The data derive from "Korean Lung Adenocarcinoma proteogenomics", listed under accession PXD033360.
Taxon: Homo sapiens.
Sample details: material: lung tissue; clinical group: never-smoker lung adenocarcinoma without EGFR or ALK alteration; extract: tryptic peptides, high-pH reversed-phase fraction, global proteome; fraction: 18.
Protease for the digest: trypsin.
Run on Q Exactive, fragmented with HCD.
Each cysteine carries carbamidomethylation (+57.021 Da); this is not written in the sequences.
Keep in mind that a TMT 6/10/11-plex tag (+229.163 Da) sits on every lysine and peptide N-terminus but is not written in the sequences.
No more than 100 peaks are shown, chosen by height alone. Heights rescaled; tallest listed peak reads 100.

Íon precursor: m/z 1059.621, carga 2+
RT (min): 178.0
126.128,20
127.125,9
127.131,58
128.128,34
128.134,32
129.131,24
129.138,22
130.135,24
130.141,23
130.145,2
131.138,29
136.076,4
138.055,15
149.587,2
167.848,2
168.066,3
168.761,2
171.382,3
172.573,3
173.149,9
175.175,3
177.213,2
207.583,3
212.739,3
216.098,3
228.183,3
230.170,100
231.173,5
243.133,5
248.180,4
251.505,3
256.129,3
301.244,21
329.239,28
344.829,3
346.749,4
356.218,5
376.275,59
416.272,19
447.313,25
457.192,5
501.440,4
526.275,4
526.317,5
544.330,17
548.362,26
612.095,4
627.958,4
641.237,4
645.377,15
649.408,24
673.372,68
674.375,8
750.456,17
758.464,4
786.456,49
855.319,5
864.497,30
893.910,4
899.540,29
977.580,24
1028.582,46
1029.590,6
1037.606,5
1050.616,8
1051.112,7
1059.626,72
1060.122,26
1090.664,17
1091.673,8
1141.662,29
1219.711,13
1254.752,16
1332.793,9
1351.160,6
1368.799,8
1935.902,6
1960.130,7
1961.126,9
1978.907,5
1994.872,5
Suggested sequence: VSQEILELLNTTTAK
Chance of being right: 99%
PTMs: only the fixed ones
Intensity explained: 88%
From protein: N(6)-adenosine-methyltransferase catalytic subunit METTL3 (METTL3, Q86U44)
Location: 242-256
Organism: Homo sapiens
Observed mass: 2117.227 Da
Stretches of unproven order: none
Matched peaks:
  126.128 tag reporter
  127.125 tag reporter
  127.131 tag reporter
  128.128 tag reporter
  128.134 tag reporter
  129.131 tag reporter
  129.138 tag reporter
  130.135 tag reporter
  130.141 tag reporter
  130.145 tag reporter
  131.138 tag reporter
  216.098 int. SQ
  230.170 cleaved tag
  231.173 cleaved tag M+1
  243.133 int. EI
  301.244 a1
  329.239 b1
  356.218 int. EIL
  376.275 y1
  416.272 b2
  447.313 y2
  526.317 b3-H2O
  544.330 b3
  548.362 y3
  645.377 a4
  649.408 y4
  673.372 b4
  674.375 b4 M+1
  750.456 y5
  758.464 a5
  786.456 b5
  864.497 y6
  899.540 b6
  977.580 y7
  1028.582 b7
  1029.590 b7 M+1
  1050.616 precursor-H2O++
  1051.112 precursor-H2O++ M+1
  1059.626 precursor++
  1060.122 precursor++ M+1
  1090.664 y8
  1091.673 y8 M+1
  1141.662 b8
  1219.711 y9
  1254.752 b9
  1332.793 y10
  1368.799 b10